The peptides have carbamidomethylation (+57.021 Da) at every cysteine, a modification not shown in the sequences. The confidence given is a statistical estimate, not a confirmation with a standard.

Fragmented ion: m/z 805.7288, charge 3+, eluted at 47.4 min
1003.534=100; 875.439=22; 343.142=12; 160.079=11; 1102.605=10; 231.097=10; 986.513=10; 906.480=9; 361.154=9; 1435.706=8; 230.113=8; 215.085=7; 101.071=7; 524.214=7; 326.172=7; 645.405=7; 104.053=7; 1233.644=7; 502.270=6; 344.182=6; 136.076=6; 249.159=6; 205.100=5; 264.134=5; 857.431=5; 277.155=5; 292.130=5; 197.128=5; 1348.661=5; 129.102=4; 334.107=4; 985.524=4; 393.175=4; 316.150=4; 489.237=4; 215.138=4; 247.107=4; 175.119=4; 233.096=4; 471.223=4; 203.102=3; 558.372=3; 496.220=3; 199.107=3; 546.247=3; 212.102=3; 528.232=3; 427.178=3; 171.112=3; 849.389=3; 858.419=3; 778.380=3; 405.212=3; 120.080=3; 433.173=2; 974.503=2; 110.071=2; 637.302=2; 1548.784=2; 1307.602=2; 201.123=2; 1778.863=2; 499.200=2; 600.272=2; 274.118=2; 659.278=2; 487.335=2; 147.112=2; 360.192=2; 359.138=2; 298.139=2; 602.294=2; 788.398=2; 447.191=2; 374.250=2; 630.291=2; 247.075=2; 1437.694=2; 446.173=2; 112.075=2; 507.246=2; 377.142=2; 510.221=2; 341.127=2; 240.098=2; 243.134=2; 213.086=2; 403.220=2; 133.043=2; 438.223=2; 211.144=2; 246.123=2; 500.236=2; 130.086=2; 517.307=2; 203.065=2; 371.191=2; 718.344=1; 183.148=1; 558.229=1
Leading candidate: MTQYITELSDMVPTCSALARK, probability 99%
Modifications: only the fixed ones | Elemental formula: C102H171N27O34S3 | Explained intensity: 76%
Peak annotations: {"147.112": "y1", "374.250": "y3", "487.335": "y4", "558.372": "y5", "645.405": "y6", "403.220": "y7++", "906.480": "y8", "1003.534": "y9", "502.270": "y9++", "1102.605": "y10", "1233.644": "y11", "1348.661": "y12", "1435.706": "y13", "1548.784": "y14", "1778.863": "y16", "233.096": "b2", "361.154": "b3", "524.214": "b4", "637.302": "b5", "129.102": "y1-H2O", "130.086": "y1-NH3", "788.398": "y7-NH3", "985.524": "y9-H2O", "986.513": "y9-NH3", "215.085": "b2-H2O", "343.142": "b3-H2O", "849.389": "b7-H2O", "205.100": "a2", "496.220": "a4", "171.112": "internal PT-CO", "197.128": "internal VP", "199.107": "internal PT", "201.123": "internal LS", "203.065": "internal SD", "203.102": "internal TE-CO", "212.102": "internal TQ-H2O", "213.086": "internal TE-H2O", "215.138": "internal IT", "230.113": "internal TQ", "231.097": "internal TE", "243.134": "internal EL", "247.075": "internal DM", "249.159": "internal YI-CO", "264.134": "internal QY-CO", "277.155": "internal YI", "292.130": "internal QY", "298.139": "internal LSD-H2O", "316.150": "internal LSD", "326.172": "internal ITE-H2O", "334.107": "internal SDM", "341.127": "internal PTC-H2O", "344.182": "internal ITE", "359.138": "internal PTC", "393.175": "internal TQY", "405.212": "internal QYI", "433.173": "internal SDMV", "447.191": "internal LSDM", "507.246": "internal YITE", "630.291": "internal PTCSAL", "101.071": "immonium Q", "104.053": "immonium M", "133.043": "immonium C(cam)", "136.076": "immonium Y"}

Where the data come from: Sample details: run type: standard. Fragmentation by HCD. Origin: chemical peptide synthesis.